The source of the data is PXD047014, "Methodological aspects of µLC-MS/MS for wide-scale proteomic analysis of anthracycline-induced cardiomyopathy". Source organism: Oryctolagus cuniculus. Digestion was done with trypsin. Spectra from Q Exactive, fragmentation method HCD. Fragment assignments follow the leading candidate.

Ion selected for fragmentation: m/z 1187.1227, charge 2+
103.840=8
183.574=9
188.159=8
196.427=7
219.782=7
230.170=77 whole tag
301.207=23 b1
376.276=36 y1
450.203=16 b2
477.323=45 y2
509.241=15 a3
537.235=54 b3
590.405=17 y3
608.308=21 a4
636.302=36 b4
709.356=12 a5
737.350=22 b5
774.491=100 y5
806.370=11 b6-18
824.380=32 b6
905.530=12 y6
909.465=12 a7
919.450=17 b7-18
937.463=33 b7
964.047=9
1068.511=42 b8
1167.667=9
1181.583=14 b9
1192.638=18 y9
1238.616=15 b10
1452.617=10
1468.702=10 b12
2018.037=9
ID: [TMT6plex]-AC[Methylthio]SVTSLMLGETMPSITK[TMT6plex]
Conf.: firm
Not ruled out: nothing close
Precursor error: +3.3 ppm
Intensity explained: 90%
Backbone bonds with an ion: 15 of 17
Source protein: Methylmalonate-semialdehyde/malonate-semialdehyde dehydrogenase [acylating], mitochondrial (ALDH6A1, A0A5F9CR73)
Peptide ends: one end was not made by the enzyme
Residues the ladder does not order: E11-T12, P14-S15